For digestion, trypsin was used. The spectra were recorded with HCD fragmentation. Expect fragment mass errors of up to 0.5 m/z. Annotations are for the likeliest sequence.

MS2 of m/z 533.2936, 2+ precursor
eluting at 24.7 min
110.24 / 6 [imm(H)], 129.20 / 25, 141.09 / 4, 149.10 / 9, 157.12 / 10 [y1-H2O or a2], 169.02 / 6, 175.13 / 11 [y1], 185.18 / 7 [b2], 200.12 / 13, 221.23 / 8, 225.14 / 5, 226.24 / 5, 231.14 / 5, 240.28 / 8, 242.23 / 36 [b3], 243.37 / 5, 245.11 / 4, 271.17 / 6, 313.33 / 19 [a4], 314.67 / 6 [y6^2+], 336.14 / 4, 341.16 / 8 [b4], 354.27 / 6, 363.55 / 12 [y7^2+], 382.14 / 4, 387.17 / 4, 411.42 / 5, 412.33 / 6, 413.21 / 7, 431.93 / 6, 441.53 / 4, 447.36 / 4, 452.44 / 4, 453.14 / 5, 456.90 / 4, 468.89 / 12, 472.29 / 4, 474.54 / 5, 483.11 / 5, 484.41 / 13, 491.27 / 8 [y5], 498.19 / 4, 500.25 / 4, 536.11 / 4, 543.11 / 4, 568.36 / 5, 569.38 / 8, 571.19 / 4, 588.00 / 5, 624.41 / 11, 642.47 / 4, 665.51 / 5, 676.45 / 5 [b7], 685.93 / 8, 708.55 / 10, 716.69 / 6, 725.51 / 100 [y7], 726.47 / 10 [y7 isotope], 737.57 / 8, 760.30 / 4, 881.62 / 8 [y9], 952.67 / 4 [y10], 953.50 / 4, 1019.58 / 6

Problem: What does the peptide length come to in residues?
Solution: 11 residues long.

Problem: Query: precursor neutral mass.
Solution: The value is 1064.573 Da, the product of (m/z − 1.00728) and 2.

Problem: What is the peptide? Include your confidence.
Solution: LAGVPHTGGTR
Posterior probability: 99%
Also possible: n/a